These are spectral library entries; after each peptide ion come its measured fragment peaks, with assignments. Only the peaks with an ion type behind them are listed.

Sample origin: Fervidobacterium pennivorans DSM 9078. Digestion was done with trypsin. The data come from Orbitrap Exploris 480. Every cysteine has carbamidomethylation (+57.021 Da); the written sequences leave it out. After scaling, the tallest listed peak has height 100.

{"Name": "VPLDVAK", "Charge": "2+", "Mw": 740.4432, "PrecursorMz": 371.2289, "masses": [321.695, 129.102, 197.128, 642.381, 147.113, 545.329, 130.086, 432.246, 326.170, 218.150, 425.240, 317.219, 496.277, 169.134], "heights": [100, 86, 55, 54, 54, 46, 33, 33, 31, 23, 17, 16, 12, 11], "annotation": ["y(6)^2+", "y(1)-H2O", "b(2)", "y(6)", "y(1)", "y(5)", "y(1)-NH3", "y(4)", "internal PLD", "y(2)", "b(4)", "y(3)", "internal PLDVA", "a(2)"]}
How sure: 99%

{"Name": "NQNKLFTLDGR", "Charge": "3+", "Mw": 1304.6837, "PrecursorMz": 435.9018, "masses": [120.081, 232.140, 347.168, 561.299, 460.251, 708.367, 175.119, 821.450, 243.109, 598.331, 226.083, 158.092, 690.354, 215.113, 485.247, 581.309, 356.228], "heights": [100, 62, 47, 38, 32, 26, 16, 12, 10, 10, 8, 6, 5, 5, 4, 4, 4], "annotation": ["immonium F", "y(2)", "y(3)", "y(5)", "y(4)", "y(6)", "y(1)", "y(7)", "b(2)", "b(5)", "b(2)-NH3", "y(1)-NH3", "y(6)-H2O", "a(2)", "b(4)", "b(5)-NH3", "internal NKL"]}
How sure: 99%

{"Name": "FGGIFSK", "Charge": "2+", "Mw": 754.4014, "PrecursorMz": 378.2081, "masses": [120.081, 608.340, 129.102, 234.144, 381.208, 147.113, 177.103, 205.096, 551.317, 130.086, 262.119], "heights": [100, 19, 14, 10, 9, 7, 6, 5, 4, 4, 3], "annotation": ["immonium F", "y(6)", "y(1)-H2O", "y(2)", "y(3)", "y(1)", "a(2)", "b(2)", "y(5)", "y(1)-NH3", "b(3)"]}
How sure: 99%